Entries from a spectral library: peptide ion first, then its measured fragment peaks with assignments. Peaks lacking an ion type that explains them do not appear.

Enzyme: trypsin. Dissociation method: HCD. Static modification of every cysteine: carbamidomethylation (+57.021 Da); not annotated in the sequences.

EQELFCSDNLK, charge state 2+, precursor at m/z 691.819
147.1135	387	y1
200.1407	112	internal NL-CO
228.1339	114	internal NL
240.0987	999	b2-H2O
241.0810	140	b2-NH3
258.1079	237	b2
260.1957	80	y2
317.1096	142	internal SDN
369.1415	682	b3-H2O
374.2370	215	y3
387.1475	169	b3
482.2219	107	b4-H2O
489.2685	95	y4
576.3005	366	y5
719.2962	157	y6-NH3
736.3306	683	y6
883.4001	904	y7
996.4819	323	y8
1125.5266	376	y9
Probability correct: 99%

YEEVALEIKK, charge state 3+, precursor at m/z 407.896
129.1025	360	y1-H2O
130.0865	77	y1-NH3
136.0759	999	Y immonium
143.1180	21	internal VA-CO
147.1132	163	y1
157.1341	50	internal AL-CO
171.1135	27	internal VA
185.1292	39	internal AL
194.6482	17	y3^2
201.1237	151	internal EV-CO
211.1095	20	internal EV-H2O
215.1396	31	internal LE-CO
229.1189	30	internal EV
231.0981	69	internal EE-CO
241.0823	39	internal EE-H2O
242.1866	67	internal IK
243.1336	52	internal LE
257.1970	31	y2-H2O
259.0926	85	internal EE
265.1188	231	a2
275.2090	115	y2
293.1132	107	b2
300.1575	19	internal EVA
314.1710	54	internal ALE
315.7134	29	y5^2
351.2312	37	y6^2
371.2291	17	internal EIK
388.2922	106	y3
400.7652	21	y7^2
413.2404	19	internal EVAL
422.1546	78	b3
456.2837	63	y8-H2O^2
499.3248	64	y4-H2O
517.3357	172	y4
520.8030	42	y9-H2O^2
521.2233	45	b4
630.4161	128	y5
701.4545	210	y6
800.5214	65	y7
Probability correct: 99%

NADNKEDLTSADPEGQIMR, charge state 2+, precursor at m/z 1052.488
158.0915	33	a2
175.1194	73	y1
186.0875	101	b2
243.1453	50	internal NK
415.1622	35	b4
419.2497	40	y3
526.2272	31	b5-NH3
543.2539	37	b5
604.3232	100	y5
654.2897	37	b6-H2O
655.2751	41	b6-NH3
672.2960	103	b6
787.3246	82	b7
830.4204	999	y7
845.4085	43	y15^2
900.4056	77	b8
902.4379	65	y16^2
945.4461	110	y8
1001.4512	40	b9
1016.4771	77	y9
1043.4871	32	precursor-H2O^2
1103.5145	202	y10
1204.5641	245	y11
1257.5208	57	b12-NH3
1274.5547	156	b12
1317.6499	78	y12
1318.6514	79	y12 isotope
1432.6846	189	y13
1561.7258	217	y14
1689.8082	39	y15
Probability correct: 99%

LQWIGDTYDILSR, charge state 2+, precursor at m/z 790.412
159.0925	201	W immonium
175.1193	90	y1
201.1244	141	internal LS
214.1520	68	a2
225.1240	177	b2-NH3
242.1504	892	b2
262.1532	73	y2
272.1771	306	internal WI-CO
300.1709	85	internal WI
428.2278	296	b3
488.3200	227	y4
766.4077	114	y6
867.4505	319	y7
982.4937	118	y8
1039.5050	999	y9
1152.5813	514	y10
1338.6760	749	y11
Probability correct: 99%